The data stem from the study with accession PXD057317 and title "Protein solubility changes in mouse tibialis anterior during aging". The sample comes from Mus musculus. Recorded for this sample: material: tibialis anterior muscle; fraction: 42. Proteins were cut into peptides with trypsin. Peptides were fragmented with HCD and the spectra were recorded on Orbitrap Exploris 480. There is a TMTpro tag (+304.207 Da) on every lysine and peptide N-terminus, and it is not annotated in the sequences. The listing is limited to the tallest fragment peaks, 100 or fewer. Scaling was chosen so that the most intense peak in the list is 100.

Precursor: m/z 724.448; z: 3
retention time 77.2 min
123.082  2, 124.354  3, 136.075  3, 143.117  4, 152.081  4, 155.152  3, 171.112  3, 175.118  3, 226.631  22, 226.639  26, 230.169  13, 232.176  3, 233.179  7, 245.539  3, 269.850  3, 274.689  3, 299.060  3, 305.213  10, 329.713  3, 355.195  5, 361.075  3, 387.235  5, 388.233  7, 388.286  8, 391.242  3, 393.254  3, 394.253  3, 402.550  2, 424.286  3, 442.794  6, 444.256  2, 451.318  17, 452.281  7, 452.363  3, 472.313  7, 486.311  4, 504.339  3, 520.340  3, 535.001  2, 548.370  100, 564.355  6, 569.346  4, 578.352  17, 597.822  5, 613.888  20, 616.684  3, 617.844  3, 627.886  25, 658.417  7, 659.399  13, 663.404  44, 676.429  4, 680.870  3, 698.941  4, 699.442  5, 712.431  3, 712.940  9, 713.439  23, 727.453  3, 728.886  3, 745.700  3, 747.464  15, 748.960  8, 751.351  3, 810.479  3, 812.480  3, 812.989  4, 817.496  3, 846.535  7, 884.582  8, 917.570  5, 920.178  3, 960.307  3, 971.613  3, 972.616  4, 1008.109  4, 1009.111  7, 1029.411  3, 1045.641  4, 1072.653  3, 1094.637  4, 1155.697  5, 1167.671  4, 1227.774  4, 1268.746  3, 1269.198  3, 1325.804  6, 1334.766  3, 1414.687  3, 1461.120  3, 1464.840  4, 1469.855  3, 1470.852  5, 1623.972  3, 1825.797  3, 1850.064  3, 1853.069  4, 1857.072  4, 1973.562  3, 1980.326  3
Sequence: FKSPSVAVAQPK, 99%
Theoretical neutral mass: 2170.3296 Da | Share of listed intensity explained: 51% | Backbone bonds with an ion: 10 of 11 | Organism: Mus musculus
Fragment matches: internal-VA-CO 143.117, internal-VA 171.112, y2²⁺ 274.689, cleaved tag 305.213, internal-PSVA 355.195, a1 424.286, b2²⁺ 442.794, y1 451.318, b1 452.281, b3²⁺ 486.311, internal-KS 520.340, y2 548.370, b5-H2O²⁺ 569.346, b5²⁺ 578.352, b6²⁺ 627.886, y3-H2O 658.417, y3-NH3 659.399, b7²⁺ 663.404, y3 676.429, b8²⁺ 712.940, y4 747.464, b10²⁺ 812.480, b10²⁺+i 812.989, y5 846.535, b2 884.582, y6 917.570, b3 971.613, b3+i 972.616, b5 1155.697, b7 1325.804, b10 1623.972